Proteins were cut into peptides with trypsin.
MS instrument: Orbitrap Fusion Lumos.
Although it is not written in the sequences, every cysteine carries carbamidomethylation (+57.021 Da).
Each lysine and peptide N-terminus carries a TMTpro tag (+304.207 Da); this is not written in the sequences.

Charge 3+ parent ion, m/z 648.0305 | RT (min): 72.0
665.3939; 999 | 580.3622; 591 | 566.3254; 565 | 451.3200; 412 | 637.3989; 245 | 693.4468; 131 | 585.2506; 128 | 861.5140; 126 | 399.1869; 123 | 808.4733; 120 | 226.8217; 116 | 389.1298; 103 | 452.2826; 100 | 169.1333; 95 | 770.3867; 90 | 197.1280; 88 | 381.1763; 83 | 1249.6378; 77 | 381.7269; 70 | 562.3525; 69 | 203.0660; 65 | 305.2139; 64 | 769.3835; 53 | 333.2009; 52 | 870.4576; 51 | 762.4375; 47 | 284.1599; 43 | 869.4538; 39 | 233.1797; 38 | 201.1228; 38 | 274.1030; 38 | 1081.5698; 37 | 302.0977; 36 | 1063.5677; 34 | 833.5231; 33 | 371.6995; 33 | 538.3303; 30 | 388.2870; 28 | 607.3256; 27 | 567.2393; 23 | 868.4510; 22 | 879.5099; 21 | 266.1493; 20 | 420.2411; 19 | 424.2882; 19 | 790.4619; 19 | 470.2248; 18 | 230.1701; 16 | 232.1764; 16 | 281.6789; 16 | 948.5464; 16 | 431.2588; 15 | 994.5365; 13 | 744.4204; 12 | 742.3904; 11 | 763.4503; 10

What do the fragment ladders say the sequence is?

Converting the precursor at m/z 648.0305 (3+) to neutral mass gives 1941.070 Da.

y ladder as read from the C-terminus, with water plus a proton (19.018) as the base:
y1 451.3200: +432.3022 = K(+304.21)
y2 580.3622: +129.0422 = E
y3 693.4468: +113.0846 = L/I
y4 808.4733: +115.0265 = D
y5 879.5099: +71.0366 = A
y6 994.5365: +115.0266 = D
y7 1081.5698: +87.0333 = S
Intact peptide (MH+) less the final y ion: 860.51 = residues left unassigned

b series, read from the N-terminus, starting from a proton (1.007):
b1 452.2826: +451.2753 = F with the terminal +304.21
b2 566.3254: +114.0428 = N
b3 665.3939: +99.0685 = V
b5 861.5140: +196.1201 = a gap that fits P + V (order open)
b6 948.5464: +87.0324 = S
b7 1063.5677: +115.0213 = D
b 1249.6378: +186.0701 = a gap that fits W, or A + D, or E + G (order open)
Interval from the last b ion to the full peptide (MH+ less H2O): 674.43 = residues left unassigned

The steps fix FNV<gap 196.1201>SDADLEK, where a mass stands for residues that they leave open. Leu and Ile weigh the same, so both are written L.

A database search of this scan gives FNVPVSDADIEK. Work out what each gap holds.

196.1201 Da is PV, whose residues add up to 196.121.
The peptide's calculated mass is 1941.070 Da.

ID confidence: very strong
Annotation:
y1: 451.32
y2: 580.36
y3: 693.45
y4: 808.47
y5: 879.51
y6: 994.54
y7: 1081.57
b1: 452.28
b2: 566.33
b3: 665.39
b5: 861.51
b6: 948.55
b7: 1063.57
b9: 1249.64
y2-18: 562.35
y2-18^2+: 281.68
y4-18: 790.46
a1: 424.29
a2: 538.33
a3: 637.40
a5: 833.52
VP-28 internal: 169.13
VP internal: 197.13
SD internal: 203.07
PVS-18 internal: 266.15
SDA internal: 274.10
PVS internal: 284.16
DAD internal: 302.10
SDAD internal: 389.13
PVSD internal: 399.19
PVSDA internal: 470.22
PVSDAD internal: 585.25
tag ion: 305.21